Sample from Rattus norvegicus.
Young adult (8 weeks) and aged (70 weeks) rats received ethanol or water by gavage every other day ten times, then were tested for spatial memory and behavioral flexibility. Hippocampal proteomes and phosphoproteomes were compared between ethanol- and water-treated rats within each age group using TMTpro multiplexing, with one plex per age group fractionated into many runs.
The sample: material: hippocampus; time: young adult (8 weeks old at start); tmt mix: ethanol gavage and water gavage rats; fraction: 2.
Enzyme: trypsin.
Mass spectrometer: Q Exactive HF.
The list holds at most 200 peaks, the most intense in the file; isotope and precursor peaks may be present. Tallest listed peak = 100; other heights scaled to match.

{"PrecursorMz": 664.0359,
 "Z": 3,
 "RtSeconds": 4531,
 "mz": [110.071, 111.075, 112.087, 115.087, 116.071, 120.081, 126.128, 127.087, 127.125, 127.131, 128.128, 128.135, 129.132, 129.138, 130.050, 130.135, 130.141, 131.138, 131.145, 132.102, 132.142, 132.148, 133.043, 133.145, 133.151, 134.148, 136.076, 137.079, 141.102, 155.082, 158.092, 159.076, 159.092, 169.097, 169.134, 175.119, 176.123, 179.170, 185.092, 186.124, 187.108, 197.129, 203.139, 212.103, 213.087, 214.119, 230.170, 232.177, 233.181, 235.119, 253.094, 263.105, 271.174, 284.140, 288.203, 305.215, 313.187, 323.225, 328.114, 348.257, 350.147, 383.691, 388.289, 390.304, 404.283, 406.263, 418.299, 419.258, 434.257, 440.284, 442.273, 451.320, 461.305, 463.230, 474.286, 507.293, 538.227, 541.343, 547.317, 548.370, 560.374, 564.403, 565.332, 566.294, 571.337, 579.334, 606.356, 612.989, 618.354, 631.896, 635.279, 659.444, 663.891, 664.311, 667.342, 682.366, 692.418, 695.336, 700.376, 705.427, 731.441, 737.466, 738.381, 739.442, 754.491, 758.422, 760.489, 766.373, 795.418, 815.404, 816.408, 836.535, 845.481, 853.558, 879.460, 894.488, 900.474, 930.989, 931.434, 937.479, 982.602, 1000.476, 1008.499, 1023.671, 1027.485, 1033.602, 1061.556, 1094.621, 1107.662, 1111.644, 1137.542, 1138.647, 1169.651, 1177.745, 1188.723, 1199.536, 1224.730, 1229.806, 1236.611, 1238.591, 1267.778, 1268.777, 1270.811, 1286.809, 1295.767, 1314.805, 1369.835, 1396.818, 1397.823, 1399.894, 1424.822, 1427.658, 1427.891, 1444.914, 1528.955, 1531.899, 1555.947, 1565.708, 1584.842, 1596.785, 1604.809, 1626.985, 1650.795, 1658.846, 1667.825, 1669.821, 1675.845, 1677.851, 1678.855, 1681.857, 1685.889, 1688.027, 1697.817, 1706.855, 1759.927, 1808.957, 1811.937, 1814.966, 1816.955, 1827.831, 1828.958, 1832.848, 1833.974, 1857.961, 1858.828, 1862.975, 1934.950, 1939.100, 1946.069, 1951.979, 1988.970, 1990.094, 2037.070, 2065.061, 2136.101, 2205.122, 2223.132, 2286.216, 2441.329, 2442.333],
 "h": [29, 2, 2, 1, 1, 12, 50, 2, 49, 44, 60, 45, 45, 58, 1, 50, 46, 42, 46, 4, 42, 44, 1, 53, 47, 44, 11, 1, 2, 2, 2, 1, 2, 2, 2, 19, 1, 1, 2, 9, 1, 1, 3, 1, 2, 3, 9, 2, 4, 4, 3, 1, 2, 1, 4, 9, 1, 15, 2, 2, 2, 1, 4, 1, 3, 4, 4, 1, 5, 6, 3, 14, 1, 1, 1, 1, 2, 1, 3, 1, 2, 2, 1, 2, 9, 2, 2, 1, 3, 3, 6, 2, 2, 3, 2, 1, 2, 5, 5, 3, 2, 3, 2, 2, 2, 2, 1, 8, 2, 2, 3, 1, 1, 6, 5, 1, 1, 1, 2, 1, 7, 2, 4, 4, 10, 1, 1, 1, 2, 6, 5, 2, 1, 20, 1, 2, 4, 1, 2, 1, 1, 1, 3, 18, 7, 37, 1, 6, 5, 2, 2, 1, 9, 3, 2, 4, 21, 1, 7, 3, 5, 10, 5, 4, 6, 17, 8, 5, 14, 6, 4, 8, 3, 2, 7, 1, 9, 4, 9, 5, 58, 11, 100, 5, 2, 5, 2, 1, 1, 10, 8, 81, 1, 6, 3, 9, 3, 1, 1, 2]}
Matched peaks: 175.119 y1 +R, 754.491 y3 +FK[TMTpro], 853.558 y4 +V, 982.602 y5 +E, 1111.644 y6 +E, 1224.730 y7 +L, 1295.767 y8 +A, 1584.842 y10 +C[Carbamidomethyl]E, 406.263 b1 +[TMTpro]-T, 566.294 b2 +C[Carbamidomethyl], 695.336 b3 +E, 766.373 b4 +A, 879.460 b5 +L, 1008.499 b6 +E, 1137.542 b7 +E, 1236.611 b8 +V, 158.092 y1-NH3, 737.466 y3-NH3, 836.535 y4-NH3, 1094.621 y6-NH3, 547.317 y6-H2O^2+, 667.342 a3, 738.381 a4, 1990.094 precursor, 112.087 R-NH3 immonium, 120.081 F immonium, 133.043 C(cam) immonium, 305.215 cleaved tag, 126.128 tag reporter, 127.125 tag reporter, 127.131 tag reporter, 128.128 tag reporter, 128.135 tag reporter, 129.132 tag reporter, 129.138 tag reporter, 130.135 tag reporter, 130.141 tag reporter, 131.138 tag reporter, 131.145 tag reporter, 132.142 tag reporter, 132.148 tag reporter, 133.145 tag reporter, 133.151 tag reporter, 134.148 tag reporter, 176.123 y1 iso1
What it could be:
1. [TMTpro]-TC[Carbamidomethyl]EALEEVFK[TMTpro]R (0.90)
Mods: a TMTpro tag on the N-terminus, carbamidomethylation on C2 and a TMTpro tag on K10; Elemental formula: C75[13C]14H146N18[15N]4O26S; Error: +0.4 ppm; Intensity explained: 55%; Bonds covered: 9 of 10; From protein: Protein phosphatase 1 regulatory subunit 37 (Ppp1r37, B2RYF1); Residues: 127-137; Protein's organism: Rattus norvegicus; Order not shown by the fragments: F9-K10